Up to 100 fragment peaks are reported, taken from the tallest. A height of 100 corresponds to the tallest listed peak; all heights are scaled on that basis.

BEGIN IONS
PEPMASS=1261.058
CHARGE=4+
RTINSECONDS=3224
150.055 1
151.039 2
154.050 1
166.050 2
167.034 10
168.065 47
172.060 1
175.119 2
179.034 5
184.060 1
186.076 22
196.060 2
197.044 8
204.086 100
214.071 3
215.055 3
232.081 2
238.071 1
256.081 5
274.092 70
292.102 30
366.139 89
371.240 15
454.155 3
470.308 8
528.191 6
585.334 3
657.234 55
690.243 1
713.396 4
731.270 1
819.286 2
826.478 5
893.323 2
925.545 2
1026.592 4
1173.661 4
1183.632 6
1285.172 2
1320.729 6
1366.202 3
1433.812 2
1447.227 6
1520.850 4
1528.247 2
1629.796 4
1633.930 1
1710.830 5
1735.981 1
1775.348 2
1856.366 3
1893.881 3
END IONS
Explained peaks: ox HexNAc-2H2O at 168.065 | y1 at 175.119 | ox HexNAc-H2O at 186.076 | ox HexNAc at 204.086 | ox NeuAc-H2O at 274.092 | ox NeuAc at 292.102 | ox HexHexNAc at 366.139 | y3 at 371.240 | y4 at 470.308 | ox Hex2HexNAc at 528.191 | y5 at 585.334 | ox HexHexNAcNeuAc at 657.234 | y6 at 713.396 | y7 at 826.478 | y8 at 925.545 | y9 at 1026.592 | y10 at 1173.661 | Y1²⁺ at 1183.632 | Y2²⁺ at 1285.172 | y11 at 1320.729 | Y3²⁺ at 1366.202 | y12 at 1433.812 | Y4²⁺ at 1447.227 | y13 at 1520.850 | Y5²⁺ at 1528.247 | y14 at 1633.930
Peptide candidates:
1. VSNQTLSLFFTVLQDVPVR plus an N-glycan near 2878 Da; its composition is open [0.90]
Precursor neutral mass: 5040.203 Da

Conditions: Proteins digested either in solution (ISD) or by protein aggregation capture (PAC); optional plasma pretreatments coded SMSC and RPR; LC-MS/MS proteomics. The protease here was trypsin. Ions fragmented via HCD.